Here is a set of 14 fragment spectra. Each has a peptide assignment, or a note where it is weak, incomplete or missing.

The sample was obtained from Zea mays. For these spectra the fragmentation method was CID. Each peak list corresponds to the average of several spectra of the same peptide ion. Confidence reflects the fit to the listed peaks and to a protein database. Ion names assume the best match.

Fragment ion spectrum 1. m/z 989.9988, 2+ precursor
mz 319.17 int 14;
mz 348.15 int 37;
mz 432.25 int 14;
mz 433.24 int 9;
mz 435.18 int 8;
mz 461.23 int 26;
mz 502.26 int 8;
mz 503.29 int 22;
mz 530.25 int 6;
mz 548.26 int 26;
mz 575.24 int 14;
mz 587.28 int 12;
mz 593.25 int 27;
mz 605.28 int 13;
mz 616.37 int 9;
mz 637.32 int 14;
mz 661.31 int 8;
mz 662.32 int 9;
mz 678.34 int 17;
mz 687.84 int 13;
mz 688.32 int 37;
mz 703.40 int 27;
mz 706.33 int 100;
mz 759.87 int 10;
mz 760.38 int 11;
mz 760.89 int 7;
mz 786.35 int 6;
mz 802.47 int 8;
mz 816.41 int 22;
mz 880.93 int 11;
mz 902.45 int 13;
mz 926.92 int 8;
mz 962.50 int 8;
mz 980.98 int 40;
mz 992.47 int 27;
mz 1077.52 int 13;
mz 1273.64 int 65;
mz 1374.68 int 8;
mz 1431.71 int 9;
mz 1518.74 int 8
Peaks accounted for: y3 = 319.17; b3 = 348.15; y4 = 432.25; a4 = 433.24; b4 = 461.23; y5 = 503.29; b5-H2O = 530.25; b5 = 548.26; b6-H2O = 587.28; b6 = 605.28; y6 = 616.37; y12²⁺ = 637.32; a7 = 678.34; y13²⁺ = 687.84; b7-H2O = 688.32; y7 = 703.40; b7 = 706.33; y15²⁺ = 759.87; y15²⁺ 13C = 760.38; y15²⁺ 13C2 = 760.89; y8 = 802.47; y16²⁺ = 816.41; y17²⁺ = 880.93; b9 = 902.45; y9 = 962.50; prec-H2O²⁺ = 980.98; y10 = 1077.52; y12 = 1273.64; y13 = 1374.68; y14 = 1431.71; y15 = 1518.74
Match: AFEISGTPVDC[Carbamidomethyl]VSLALSGR
Confidence in the match: 99%
Calculated monoisotopic mass: 1977.9830 Da
Bonds covered: 14 of 18
Order not fixed by the main ion series: A1-F2, P8-V9, S17-R19

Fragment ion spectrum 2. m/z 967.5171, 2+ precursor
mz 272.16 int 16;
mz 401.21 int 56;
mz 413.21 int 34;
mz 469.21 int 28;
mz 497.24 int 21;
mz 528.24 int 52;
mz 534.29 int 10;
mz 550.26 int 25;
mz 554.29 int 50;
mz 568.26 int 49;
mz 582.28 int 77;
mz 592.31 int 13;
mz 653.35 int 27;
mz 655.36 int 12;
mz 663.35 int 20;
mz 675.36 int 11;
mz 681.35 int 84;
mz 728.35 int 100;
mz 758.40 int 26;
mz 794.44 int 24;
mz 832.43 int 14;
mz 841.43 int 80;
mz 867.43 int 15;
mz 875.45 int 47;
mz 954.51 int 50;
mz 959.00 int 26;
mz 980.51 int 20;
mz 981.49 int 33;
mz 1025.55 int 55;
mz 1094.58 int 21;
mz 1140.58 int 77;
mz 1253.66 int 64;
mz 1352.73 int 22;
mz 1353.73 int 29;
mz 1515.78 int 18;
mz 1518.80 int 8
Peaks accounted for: b3 = 272.16; b4-H2O = 401.21; y3 = 413.21; int(SFYV) = 497.24; y4 = 528.24; a5 = 554.29; b5 = 582.28; a6 = 653.35; b6-H2O = 663.35; b6 = 681.35; y6 = 728.35; y13²⁺ = 758.40; b7 = 794.44; y7 = 841.43; y15²⁺ = 875.45; y8 = 954.51; prec-NH3²⁺ = 959.00; b9 = 980.51; y9 = 1025.55; y10 = 1140.58; y11 = 1253.66; y12 = 1352.73; y12 13C = 1353.73; y13 = 1515.78
Match: ALSFYVLDALISIDHEK
Confidence in the match: 99%
Calculated monoisotopic mass: 1933.0197 Da
Bonds covered: 12 of 16
Order not fixed by the main ion series: A1-L2, S12-I13, H15-K17

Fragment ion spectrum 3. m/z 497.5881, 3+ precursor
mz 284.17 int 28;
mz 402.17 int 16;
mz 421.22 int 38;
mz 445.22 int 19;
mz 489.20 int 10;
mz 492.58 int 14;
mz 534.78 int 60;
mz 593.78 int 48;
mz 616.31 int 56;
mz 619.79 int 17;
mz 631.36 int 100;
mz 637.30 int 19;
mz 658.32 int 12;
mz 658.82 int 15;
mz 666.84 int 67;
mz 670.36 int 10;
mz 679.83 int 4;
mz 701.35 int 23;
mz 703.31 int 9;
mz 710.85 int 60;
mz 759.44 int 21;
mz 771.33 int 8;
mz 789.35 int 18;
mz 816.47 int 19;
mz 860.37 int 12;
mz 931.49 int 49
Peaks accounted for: y2 = 284.17; int(TYH) = 402.17; y3 = 421.22; int(STYH) = 489.20; y9²⁺ = 534.78; y10²⁺ = 616.31; y5 = 631.36; y11-NH3²⁺ = 658.32; y11-NH3²⁺ 13C = 658.82; y11²⁺ = 666.84; y12-H2O²⁺ = 701.35; y6 = 759.44; y7 = 816.47; b8 = 860.37; y8 = 931.49
Match: ASTYHDGKPLHHK
Confidence in the match: 99%
Calculated monoisotopic mass: 1489.7426 Da
Bonds covered: 9 of 12
Order not fixed by the main ion series: A1-S2, P9-L10, H12-K13

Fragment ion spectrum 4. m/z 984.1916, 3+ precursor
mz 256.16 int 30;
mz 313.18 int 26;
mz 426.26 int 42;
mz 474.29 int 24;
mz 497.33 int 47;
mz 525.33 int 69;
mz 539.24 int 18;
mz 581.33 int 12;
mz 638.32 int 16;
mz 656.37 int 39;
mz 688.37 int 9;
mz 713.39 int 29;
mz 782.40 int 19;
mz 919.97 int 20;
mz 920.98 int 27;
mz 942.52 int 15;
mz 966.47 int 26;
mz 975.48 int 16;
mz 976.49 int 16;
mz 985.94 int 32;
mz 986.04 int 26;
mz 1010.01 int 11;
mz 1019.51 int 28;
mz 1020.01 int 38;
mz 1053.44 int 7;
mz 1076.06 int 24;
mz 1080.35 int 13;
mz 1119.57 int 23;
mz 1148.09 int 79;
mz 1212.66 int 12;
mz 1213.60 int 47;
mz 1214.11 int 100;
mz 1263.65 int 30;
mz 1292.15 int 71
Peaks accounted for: b3 = 256.16; int(LAQ) = 313.18; b5 = 426.26; a6 = 497.33; b6 = 525.33; b7 = 656.37; b8 = 713.39; b9-H2O = 782.40; y17²⁺ = 919.97; y8 = 942.52; y18-NH3²⁺ = 975.48; y19²⁺ = 1019.51; y19²⁺ 13C = 1020.01; y20²⁺ = 1076.06; y21²⁺ = 1119.57; y22²⁺ = 1148.09; y23²⁺ = 1213.60; y23²⁺ 13C = 1214.11
Match: AALLGVMGSLAQVGAISSHNMPQTLQSIR
Confidence in the match: 90%
Calculated monoisotopic mass: 2949.5528 Da
Bonds covered: 9 of 28
Order not fixed by the main ion series: A1-L3, L4-G5, A11-Q12, V13-M21, P22-R29

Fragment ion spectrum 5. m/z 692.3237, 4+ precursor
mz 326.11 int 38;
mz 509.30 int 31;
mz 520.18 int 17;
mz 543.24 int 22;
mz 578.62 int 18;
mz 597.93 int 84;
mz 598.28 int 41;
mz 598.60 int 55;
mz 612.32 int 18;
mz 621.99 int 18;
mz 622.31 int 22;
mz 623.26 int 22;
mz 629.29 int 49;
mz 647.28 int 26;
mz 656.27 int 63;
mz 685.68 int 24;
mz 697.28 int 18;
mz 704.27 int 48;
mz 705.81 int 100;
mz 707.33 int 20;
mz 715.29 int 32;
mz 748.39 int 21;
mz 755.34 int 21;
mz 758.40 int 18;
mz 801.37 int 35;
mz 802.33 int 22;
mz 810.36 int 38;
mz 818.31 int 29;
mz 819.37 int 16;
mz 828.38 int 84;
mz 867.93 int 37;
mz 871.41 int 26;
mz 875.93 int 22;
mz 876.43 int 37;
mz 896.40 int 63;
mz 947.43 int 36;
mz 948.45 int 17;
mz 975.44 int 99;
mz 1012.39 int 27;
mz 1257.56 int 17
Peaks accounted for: y2 = 326.11; y4 = 520.18; y17³⁺ = 597.93; y17³⁺ 13C = 598.28; y17³⁺ 13C2 = 598.60; b11²⁺ = 629.29; y12²⁺ = 656.27; b6-H2O = 697.28; y6 = 704.27; y13²⁺ = 705.81; b6 = 715.29; y14²⁺ = 755.34; b7-H2O = 810.36; y7 = 818.31; y15²⁺ = 819.37; b7 = 828.38; y17²⁺ = 896.40; b8 = 975.44; y9 = 1012.39; b11 = 1257.56
Match: DLDHFSLFPGQVVGIEGHNPSGHC[Carbamidomethyl]F
Confidence in the match: 99%
Calculated monoisotopic mass: 2765.2656 Da
Bonds covered: 12 of 24
Order not fixed by the main ion series: D1-S6, P9-G10, G14-E16, G17-H18, P20-S21, G22-H23, C24-F25

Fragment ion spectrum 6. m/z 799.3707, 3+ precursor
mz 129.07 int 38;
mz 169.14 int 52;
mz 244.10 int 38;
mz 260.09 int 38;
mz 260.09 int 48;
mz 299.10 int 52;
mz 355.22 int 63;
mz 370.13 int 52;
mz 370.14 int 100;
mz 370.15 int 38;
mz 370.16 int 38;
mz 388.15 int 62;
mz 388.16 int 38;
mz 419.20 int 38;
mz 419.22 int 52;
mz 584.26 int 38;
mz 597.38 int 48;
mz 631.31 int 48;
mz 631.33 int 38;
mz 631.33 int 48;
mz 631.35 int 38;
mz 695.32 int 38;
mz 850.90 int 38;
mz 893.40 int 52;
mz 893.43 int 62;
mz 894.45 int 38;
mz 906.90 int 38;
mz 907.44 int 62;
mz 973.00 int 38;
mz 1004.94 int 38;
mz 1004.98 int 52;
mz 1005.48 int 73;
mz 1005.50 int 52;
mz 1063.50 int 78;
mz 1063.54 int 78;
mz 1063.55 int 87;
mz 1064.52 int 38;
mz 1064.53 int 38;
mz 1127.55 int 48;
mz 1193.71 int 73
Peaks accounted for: b2 = 129.07; int(SGD) = 260.09; b5-H2O = 370.14; b5 = 388.15; y3 = 419.20; b7 = 584.26; y5 = 695.32; y7-CH4SO = 893.40; y15²⁺ = 906.90; y17²⁺ = 1004.98; y17²⁺ 13C = 1005.48; y9-CH4SO = 1063.50; y9-CH4SO 13C = 1064.52; y9 = 1127.55
Match: AGSGDPVLSFNSHGLFDFEPM[Oxidation]R
Confidence in the match: 90%
Calculated monoisotopic mass: 2395.0903 Da
Bonds covered: 6 of 21
Order not fixed by the main ion series: A1-G2, S3-D5, P6-V7, L8-H13, G14-D17, F18-E19, P20-R22

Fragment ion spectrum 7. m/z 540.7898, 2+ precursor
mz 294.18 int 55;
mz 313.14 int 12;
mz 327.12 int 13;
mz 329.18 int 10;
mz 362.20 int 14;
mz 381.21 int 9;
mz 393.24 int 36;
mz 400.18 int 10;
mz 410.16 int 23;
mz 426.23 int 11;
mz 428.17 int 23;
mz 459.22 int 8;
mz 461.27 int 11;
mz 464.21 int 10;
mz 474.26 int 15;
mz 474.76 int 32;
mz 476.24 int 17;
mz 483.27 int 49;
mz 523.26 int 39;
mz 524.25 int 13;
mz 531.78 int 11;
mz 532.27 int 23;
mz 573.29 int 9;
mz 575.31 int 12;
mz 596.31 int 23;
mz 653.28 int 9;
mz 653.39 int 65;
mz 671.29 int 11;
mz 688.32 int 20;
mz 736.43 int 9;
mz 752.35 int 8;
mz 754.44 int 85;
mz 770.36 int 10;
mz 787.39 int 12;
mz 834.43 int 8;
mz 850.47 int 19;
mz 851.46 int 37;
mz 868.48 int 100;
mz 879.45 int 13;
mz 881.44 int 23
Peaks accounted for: y2 = 294.18; int(PNT) = 313.14; b3 = 327.12; int(NTI) = 329.18; int(TIF) = 362.20; y3 = 393.24; a4 = 400.18; b4-H2O = 410.16; y7-NH3²⁺ = 426.23; b4 = 428.17; int(TIFV) = 461.27; y8-H2O²⁺ = 474.26; y8-NH3²⁺ = 474.76; int(NTIF) = 476.24; y8²⁺ = 483.27; prec-H2O²⁺ = 531.78; prec-NH3²⁺ = 532.27; int(PNTIF) = 573.29; y5 = 653.39; b6-NH3 = 671.29; b6 = 688.32; y6-H2O = 736.43; y6 = 754.44; b7-NH3 = 770.36; b7 = 787.39; y7-H2O = 850.47; y7-NH3 = 851.46; y7 = 868.48
Match: DPNTIFVFK
Confidence in the match: 99%
Calculated monoisotopic mass: 1079.5651 Da
Bonds covered: 6 of 8
Order not fixed by the main ion series: I5-F6, F8-K9

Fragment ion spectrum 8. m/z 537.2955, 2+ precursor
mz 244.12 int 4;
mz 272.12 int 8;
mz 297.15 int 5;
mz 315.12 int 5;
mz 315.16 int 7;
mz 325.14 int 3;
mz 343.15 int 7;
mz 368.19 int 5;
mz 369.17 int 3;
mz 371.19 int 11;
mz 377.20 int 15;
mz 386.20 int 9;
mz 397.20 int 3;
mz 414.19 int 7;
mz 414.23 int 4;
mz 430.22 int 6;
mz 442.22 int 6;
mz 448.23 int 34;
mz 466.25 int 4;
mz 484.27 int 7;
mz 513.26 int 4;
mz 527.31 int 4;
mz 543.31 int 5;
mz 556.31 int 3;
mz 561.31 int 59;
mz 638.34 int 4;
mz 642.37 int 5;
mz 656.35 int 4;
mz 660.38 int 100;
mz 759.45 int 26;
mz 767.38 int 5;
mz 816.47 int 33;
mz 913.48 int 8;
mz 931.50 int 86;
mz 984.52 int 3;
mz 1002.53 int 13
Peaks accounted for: int(N[Deamidated]GV) = 272.12; b4 = 315.12; int(AN[Deamidated]GV) = 343.15; int(N[Deamidated]GVV) = 371.19; y3 = 377.20; a5 = 386.20; b5 = 414.19; y4-H2O = 430.22; y4 = 448.23; y9²⁺ = 466.25; b6 = 513.26; y5-H2O = 543.31; y5 = 561.31; y6-H2O = 642.37; y6 = 660.38; y7 = 759.45; y8 = 816.47; y9-H2O = 913.48; y9 = 931.50; y10-H2O = 984.52; y10 = 1002.53
Match: AAN[Deamidated]GVVIATEK
Confidence in the match: 99%
Calculated monoisotopic mass: 1072.5764 Da
Bonds covered: 8 of 10
Order not fixed by the main ion series: T9-K11

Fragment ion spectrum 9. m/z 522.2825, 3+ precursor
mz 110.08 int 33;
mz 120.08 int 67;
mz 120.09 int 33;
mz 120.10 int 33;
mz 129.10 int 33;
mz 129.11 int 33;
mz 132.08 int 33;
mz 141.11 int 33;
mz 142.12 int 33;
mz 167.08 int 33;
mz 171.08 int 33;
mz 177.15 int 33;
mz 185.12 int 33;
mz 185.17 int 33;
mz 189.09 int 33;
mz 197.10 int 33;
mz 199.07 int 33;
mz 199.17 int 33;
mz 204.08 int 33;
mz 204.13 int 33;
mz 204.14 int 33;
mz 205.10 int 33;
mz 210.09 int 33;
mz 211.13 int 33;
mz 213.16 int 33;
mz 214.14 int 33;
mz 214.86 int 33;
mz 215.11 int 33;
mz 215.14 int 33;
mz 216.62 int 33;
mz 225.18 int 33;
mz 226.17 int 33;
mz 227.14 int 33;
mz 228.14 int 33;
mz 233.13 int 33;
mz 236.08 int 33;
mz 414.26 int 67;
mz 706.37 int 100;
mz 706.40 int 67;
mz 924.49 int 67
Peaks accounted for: immonium F = 120.08; y1-H2O = 129.10; b2 = 185.12; y8 = 706.37; y10 = 924.49
Match: ALLNTQFAAASGTATK
Confidence in the match: 60%

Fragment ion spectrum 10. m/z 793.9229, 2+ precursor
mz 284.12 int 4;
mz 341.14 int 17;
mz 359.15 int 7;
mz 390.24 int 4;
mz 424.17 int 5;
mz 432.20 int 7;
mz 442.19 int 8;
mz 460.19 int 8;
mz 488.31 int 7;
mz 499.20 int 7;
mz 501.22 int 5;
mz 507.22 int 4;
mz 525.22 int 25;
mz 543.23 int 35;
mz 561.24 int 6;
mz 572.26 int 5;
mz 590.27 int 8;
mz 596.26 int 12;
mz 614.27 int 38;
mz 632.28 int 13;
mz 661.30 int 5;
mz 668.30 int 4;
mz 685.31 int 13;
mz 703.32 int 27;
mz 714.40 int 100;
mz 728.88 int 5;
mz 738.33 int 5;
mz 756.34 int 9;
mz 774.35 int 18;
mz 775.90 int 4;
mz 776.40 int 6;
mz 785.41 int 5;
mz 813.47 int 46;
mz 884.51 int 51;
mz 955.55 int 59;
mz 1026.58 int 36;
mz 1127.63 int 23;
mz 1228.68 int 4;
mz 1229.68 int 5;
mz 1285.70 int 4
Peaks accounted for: b3-H2O = 284.12; b4-H2O = 341.14; b4 = 359.15; a5 = 432.20; b5-H2O = 442.19; b5 = 460.19; y4 = 488.31; b6-H2O = 543.23; b6 = 561.24; b7-H2O = 614.27; b7 = 632.28; b8-H2O = 685.31; b8 = 703.32; y6 = 714.40; y15-NH3²⁺ = 728.88; b9-H2O = 756.34; b9 = 774.35; y7 = 813.47; y8 = 884.51; y9 = 955.55; y10 = 1026.58; y11 = 1127.63; y12 = 1228.68; y12 13C = 1229.68; y13 = 1285.70
Match: [Acetyl]-ASTGTTAAAVPEVTLR
Confidence in the match: 99%
Calculated monoisotopic mass: 1585.8312 Da
Bonds covered: 9 of 15
Order not fixed by the main ion series: A1-T3, P11-E12, V13-R16

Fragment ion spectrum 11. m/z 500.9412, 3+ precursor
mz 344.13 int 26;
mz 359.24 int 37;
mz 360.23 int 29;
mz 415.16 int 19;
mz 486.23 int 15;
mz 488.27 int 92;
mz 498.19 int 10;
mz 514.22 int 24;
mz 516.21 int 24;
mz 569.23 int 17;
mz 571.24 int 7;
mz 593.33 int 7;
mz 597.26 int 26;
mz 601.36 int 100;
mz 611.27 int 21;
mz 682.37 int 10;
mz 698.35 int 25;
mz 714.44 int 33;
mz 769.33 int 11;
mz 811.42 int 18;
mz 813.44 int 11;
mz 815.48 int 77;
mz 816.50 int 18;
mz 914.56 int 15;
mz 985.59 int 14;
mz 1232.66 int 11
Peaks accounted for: int(PDM) = 344.13; y3 = 359.24; int(PDMA) = 415.16; y4 = 488.27; b5-H2O = 498.19; int(PDMAV) = 514.22; b5 = 516.21; b6-H2O = 569.23; y5 = 601.36; y6 = 714.44; b8-H2O = 769.33; y7 = 815.48; y7 13C = 816.50; y8 = 914.56; y9 = 985.59
Match: ATPDMAVTLLEIAR
Confidence in the match: 99%
Calculated monoisotopic mass: 1499.8018 Da
Bonds covered: 7 of 13
Order not fixed by the main ion series: A1-M5, I12-R14

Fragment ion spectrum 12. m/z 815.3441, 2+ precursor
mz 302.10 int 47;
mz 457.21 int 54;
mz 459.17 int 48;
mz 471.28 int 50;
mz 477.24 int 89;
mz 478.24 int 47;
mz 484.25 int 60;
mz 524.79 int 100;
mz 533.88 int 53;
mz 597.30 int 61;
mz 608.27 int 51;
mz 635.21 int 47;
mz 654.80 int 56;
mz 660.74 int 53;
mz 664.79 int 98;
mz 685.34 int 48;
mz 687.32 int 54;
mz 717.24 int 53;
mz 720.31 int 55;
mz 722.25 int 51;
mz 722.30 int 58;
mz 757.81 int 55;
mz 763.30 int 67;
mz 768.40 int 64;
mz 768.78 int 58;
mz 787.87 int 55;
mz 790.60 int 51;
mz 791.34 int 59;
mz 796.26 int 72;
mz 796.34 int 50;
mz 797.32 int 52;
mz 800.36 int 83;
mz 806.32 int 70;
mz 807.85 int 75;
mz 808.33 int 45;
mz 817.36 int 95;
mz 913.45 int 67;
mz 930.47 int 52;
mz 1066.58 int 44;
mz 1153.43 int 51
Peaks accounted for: b3 = 302.10; y8²⁺ = 457.21; y4 = 477.24; y4 13C = 478.24; y12²⁺ = 664.79; y6 = 685.34; b7 = 717.24; y13²⁺ = 722.30; y14²⁺ = 757.81; y7 = 800.36; prec-H2O²⁺ = 806.32; y8 = 913.45; b11 = 1153.43
Match: DADDGDQLDAHGC[Carbamidomethyl]LK
Confidence in the match: 99%
Calculated monoisotopic mass: 1628.6737 Da
Bonds covered: 7 of 14
Order not fixed by the main ion series: D4-Q7, A10-H11, G12-K15

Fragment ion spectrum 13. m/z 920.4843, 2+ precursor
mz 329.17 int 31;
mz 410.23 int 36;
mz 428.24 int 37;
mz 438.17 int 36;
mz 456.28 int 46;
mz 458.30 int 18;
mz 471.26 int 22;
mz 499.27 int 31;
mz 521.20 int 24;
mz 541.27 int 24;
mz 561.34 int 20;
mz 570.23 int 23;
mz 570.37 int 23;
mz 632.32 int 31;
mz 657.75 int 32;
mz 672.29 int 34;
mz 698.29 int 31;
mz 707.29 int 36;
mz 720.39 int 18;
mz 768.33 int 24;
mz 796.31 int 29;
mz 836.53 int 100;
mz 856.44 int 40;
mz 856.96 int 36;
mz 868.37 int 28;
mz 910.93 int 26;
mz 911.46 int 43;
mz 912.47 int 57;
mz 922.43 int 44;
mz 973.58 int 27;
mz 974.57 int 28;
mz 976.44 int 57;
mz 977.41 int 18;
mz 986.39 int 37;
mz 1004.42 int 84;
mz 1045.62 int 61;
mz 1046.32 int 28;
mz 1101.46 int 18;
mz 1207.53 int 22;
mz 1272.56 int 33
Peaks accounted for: b5 = 438.17; y4 = 456.28; b6-H2O = 521.20; b7-H2O = 707.29; a8 = 768.33; b8 = 796.31; y8 = 836.53; y16²⁺ = 856.44; y16²⁺ 13C = 856.96; prec-H2O²⁺ = 911.46; y9 = 973.58; a10 = 976.44; b10-H2O = 986.39; b10 = 1004.42; b11 = 1101.46
Match: AGHDGTWAAHPGLIPAIR
Confidence in the match: 90%
Calculated monoisotopic mass: 1838.9540 Da
Bonds covered: 7 of 17
Order not fixed by the main ion series: A1-G2, H3-G5, T6-A8, G12-I14, P15-R18

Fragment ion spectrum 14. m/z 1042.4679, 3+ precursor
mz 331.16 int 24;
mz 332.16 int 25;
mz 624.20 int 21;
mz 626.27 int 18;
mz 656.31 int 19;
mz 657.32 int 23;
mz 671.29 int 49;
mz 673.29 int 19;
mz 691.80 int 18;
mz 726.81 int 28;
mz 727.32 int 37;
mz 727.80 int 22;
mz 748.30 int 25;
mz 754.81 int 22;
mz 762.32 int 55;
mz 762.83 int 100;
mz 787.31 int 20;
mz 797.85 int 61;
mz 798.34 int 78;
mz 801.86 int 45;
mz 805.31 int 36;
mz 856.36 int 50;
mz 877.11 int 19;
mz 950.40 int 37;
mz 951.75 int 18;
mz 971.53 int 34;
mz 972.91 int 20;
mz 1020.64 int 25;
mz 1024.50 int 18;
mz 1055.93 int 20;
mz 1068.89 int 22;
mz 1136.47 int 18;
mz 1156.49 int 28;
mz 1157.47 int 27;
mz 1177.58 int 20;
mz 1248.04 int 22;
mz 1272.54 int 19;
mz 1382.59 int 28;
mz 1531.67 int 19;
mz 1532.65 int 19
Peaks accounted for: y3 = 331.16; b6 = 671.29; b8 = 856.36; y9 = 950.40; b11 = 1156.49; y15 = 1531.67; y15 13C = 1532.65
Match: DQVDNVNADANPGAAAAPEAVNASESTSQPQS
Confidence in the match: 60%